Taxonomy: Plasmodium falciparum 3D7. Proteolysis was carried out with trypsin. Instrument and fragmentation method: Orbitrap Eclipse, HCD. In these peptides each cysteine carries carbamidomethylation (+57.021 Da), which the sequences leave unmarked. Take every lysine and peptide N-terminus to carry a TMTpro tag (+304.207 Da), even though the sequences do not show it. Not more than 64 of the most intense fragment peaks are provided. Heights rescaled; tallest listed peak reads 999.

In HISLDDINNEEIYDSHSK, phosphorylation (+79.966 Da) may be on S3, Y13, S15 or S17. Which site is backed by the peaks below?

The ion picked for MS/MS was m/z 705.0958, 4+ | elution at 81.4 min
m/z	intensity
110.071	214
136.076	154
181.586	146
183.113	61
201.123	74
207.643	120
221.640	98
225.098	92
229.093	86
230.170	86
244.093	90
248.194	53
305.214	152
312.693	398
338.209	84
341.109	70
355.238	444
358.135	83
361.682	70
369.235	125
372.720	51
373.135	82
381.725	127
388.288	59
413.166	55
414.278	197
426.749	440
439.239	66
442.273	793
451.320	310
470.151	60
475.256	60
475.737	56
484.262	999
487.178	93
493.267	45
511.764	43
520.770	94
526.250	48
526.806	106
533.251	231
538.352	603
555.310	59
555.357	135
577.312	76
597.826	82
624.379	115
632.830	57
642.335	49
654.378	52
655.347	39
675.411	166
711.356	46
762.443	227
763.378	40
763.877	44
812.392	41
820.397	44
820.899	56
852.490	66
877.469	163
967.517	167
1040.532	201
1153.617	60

The modification resides on S3; written in full, HIS(ph)LDDINNEEIYDSHSK. Ion evidence (y6++ at 520.770, b6++ at 533.251 and y6+ at 1040.532) fits S3, not Y13. The evidence from b6++ at 533.251, y4+ at 762.443 and y6+ at 1040.532 fits S3 and not S15. The modification must be on S3, not on S17, to fit b6++ at 533.251, y2+ at 538.352 and y4+ at 762.443.

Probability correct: 0.99
Ions assigned:
- 451.320: y1+
- 538.352: y2+
- 675.411: y3+
- 338.209: y3++
- 762.443: y4+
- 381.725: y4++
- 877.469: y5+
- 439.239: y5++
- 1040.532: y6+
- 520.770: y6++
- 1153.617: y7+
- 577.312: y7++
- 763.378: y10++
- 820.397: y11++
- 442.273: b1+
- 221.640: b1++
- 555.357: b2+
- 361.682: b3++
- 475.737: b5++
- 533.251: b6++
- 372.720: y4-H2O++
- 511.764: y6-H2O++
- 632.830: y8-H2O++
- 624.379: b3-H3PO4+
- 312.693: b3-H3PO4++
- 369.235: b4-H3PO4++
- 852.490: b5-H3PO4+
- 426.749: b5-H3PO4++
- 967.517: b6-H3PO4+
- 484.262: b6-H3PO4++
- 597.826: b8-H3PO4++
- 414.278: a1+
- 225.098: int. SH
- 229.093: int. NN
- 244.093: int. NE
- 358.135: int. NNE
- 373.135: int. NEE
- 487.178: int. NNEE
- 110.071: immonium H
- 136.076: immonium Y
- 305.214: tag ion
- 763.877: y10++ M+1
- 820.899: y11++ M+1